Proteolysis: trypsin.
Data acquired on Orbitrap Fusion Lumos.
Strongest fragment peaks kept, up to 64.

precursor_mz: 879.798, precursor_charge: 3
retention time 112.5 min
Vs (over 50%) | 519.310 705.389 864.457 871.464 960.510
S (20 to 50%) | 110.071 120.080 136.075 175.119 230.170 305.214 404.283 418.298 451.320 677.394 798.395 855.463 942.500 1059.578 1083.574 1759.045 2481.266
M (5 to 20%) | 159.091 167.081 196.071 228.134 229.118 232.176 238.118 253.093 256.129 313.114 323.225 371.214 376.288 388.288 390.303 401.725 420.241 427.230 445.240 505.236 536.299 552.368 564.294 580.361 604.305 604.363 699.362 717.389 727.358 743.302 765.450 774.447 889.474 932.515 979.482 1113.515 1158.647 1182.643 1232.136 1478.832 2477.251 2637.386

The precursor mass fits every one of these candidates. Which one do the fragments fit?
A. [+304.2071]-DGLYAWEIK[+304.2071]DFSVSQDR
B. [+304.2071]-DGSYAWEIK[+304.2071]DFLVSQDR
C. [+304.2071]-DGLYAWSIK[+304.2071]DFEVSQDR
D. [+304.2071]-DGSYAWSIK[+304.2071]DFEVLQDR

B.

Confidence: 99%
Peak labels: 120.080 (F immonium) | 136.075 (Y immonium) | 159.091 (W immonium) | 175.119 (y1) | 305.214 (tag ion) | 420.241 (b1) | 505.236 (y4) | 536.299 (a3) | 564.294 (b3) | 604.305 (y5) | 699.362 (a4) | 717.389 (y6) | 727.358 (b4) | 798.395 (b5) | 864.457 (y7) | 979.482 (y8) | 1113.515 (b7) | 1232.136 (b16²⁺) | 2637.386 (precursor)